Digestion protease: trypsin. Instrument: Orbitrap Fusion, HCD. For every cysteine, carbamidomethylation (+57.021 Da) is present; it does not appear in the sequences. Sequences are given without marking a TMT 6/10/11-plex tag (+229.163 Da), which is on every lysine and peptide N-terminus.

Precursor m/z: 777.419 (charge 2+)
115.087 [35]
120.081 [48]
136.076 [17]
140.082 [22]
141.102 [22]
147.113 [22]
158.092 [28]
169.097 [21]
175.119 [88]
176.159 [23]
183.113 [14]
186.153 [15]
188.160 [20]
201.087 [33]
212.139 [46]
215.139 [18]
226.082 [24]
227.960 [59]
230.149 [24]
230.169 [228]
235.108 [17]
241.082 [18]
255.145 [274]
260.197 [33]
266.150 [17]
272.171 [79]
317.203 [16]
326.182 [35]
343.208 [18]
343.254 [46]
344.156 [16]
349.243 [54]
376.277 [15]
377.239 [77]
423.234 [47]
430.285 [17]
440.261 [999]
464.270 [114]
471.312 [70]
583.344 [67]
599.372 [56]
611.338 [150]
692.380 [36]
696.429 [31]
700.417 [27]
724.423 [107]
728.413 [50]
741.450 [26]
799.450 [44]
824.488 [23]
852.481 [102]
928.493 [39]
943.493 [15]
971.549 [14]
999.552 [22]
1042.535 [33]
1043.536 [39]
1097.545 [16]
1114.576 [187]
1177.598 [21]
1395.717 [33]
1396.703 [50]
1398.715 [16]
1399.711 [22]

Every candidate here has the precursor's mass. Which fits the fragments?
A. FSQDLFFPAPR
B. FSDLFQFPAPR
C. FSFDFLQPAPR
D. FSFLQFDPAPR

The answer is D. Ion types: b and y; matched: 8 for A, 9 for B, 10 for C and 13 for D.

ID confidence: 99%
Peak identities: 175.119 y1, 272.171 y2, 343.208 y3, 440.261 y4, 943.493 y8, 1177.598 y10, 377.239 b1, 464.270 b2, 611.338 b3, 724.423 b4, 852.481 b5, 999.552 b6, 1114.576 b7, 158.092 y1-NH3, 255.145 y2-NH3, 326.182 y3-NH3, 423.234 y4-NH3, 1097.545 b7-NH3, 349.243 a1, 583.344 a3, 696.429 a4, 824.488 a5, 971.549 a6, 141.102 internal PA-CO, 169.097 internal PA, 235.108 internal SF, 266.150 internal PAP, 120.081 imm. F, 230.169 cleaved tag